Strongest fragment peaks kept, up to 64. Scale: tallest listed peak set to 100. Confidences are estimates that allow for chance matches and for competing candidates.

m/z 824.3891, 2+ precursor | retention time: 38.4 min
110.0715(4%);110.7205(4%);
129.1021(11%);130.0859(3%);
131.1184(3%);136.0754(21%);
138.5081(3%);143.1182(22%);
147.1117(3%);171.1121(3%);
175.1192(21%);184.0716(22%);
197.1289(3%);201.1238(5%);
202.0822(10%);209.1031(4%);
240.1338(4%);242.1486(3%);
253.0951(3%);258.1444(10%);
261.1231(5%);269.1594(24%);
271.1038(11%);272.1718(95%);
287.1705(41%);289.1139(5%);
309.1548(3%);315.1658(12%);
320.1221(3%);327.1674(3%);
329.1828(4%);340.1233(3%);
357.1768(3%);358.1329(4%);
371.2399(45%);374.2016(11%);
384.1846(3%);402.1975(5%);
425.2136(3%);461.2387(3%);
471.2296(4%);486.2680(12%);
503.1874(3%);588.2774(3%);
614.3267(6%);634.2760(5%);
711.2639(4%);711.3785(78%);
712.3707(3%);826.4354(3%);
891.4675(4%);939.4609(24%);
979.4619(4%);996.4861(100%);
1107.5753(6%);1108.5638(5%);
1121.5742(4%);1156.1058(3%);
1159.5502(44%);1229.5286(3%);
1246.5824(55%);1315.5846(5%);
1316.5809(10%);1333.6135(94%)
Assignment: GSGISSYGNNPQDVPR
Confidence: almost certain
Runners-up: none
Modifications: none
Calculated mass: 1646.7649 Da
Precursor error: -0.7 ppm
Cleavages seen: 12 of 15
Protein match: Ectonucleoside triphosphate diphosphohydrolase 3 (ENTPD3, O75355)
Location: 96-111
Organism: Homo sapiens
Residues the ladder does not order: G1-G3
Peak labels:
* 136.0754 = imm(Y)
* 143.1182 = internal-GI-CO
* 171.1121 = internal-GI
* 175.1192 = y1
* 184.0716 = b3-H2O
* 197.1289 = internal-VP
* 201.1238 = internal-IS
* 202.0822 = b3
* 240.1338 = internal-SGI-H2O
* 258.1444 = internal-SGI
* 272.1718 = y2
* 287.1705 = a4
* 315.1658 = b4
* 371.2399 = y3
* 374.2016 = a5
* 384.1846 = b5-H2O
* 402.1975 = b5
* 486.2680 = y4
* 614.3267 = y5
* 711.3785 = y6
* 939.4609 = y8
* 979.4619 = y9-NH3
* 996.4861 = y9
* 1159.5502 = y10
* 1246.5824 = y11
* 1316.5809 = y12-NH3
* 1333.6135 = y12

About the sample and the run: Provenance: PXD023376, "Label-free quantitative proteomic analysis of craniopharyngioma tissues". This one is from Homo sapiens. The sample: material: tumor tissue; clinical group: adamantinomatous craniopharyngioma. Cleavage enzyme: trypsin. Mass spectrometer Q Exactive Plus, fragmentation HCD.